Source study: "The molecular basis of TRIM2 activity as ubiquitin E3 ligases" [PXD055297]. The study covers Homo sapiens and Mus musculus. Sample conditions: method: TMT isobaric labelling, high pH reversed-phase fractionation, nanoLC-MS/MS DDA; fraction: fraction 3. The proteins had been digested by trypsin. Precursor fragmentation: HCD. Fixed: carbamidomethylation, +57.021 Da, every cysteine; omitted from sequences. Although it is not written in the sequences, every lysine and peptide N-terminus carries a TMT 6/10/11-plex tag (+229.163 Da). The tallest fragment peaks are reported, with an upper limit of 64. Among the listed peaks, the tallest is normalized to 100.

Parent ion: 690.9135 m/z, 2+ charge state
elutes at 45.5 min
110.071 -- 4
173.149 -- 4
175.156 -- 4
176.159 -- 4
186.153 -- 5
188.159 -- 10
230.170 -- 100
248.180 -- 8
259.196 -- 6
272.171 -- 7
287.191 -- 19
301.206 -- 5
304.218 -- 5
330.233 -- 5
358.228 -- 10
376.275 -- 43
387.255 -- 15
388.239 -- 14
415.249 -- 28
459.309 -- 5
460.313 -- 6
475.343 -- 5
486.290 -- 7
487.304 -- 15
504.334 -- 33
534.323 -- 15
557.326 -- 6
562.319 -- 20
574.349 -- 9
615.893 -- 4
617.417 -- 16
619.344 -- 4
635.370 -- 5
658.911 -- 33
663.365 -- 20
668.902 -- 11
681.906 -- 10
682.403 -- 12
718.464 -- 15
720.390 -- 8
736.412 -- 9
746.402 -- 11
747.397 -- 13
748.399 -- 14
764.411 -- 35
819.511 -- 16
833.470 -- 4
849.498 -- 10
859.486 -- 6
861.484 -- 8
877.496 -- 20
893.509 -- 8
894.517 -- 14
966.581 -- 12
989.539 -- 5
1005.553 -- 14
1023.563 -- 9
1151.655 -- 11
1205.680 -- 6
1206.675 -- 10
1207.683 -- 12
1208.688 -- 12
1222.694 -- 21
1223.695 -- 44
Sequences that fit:
1) GQFTTIQK [firm]
Calculated monoisotopic mass: 1379.8178 Da; Precursor mass error: -3.9 ppm; Cleavages seen: 7 of 7; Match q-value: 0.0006; Protein: Mitochondrial ribonuclease P catalytic subunit (Prorp, Q8JZY4); Taxon: Mus musculus; Precursor neutral mass: 1379.812 Da
Fragment annotation: 230.170 whole tag | 259.196 a1 | 287.191 b1 | 376.275 y1 | 387.255 a2 | 415.249 b2 | 487.304 y2-NH3 | 504.334 y2 | 534.323 a3 | 562.319 b3 | 617.417 y3 | 635.370 a4 | 663.365 b4 | 681.906 parent-H2O²⁺ | 682.403 parent-NH3²⁺ | 718.464 y4 | 746.402 b5-H2O | 764.411 b5 | 819.511 y5 | 849.498 a6 | 859.486 b6-H2O | 877.496 b6 | 966.581 y6 | 1005.553 b7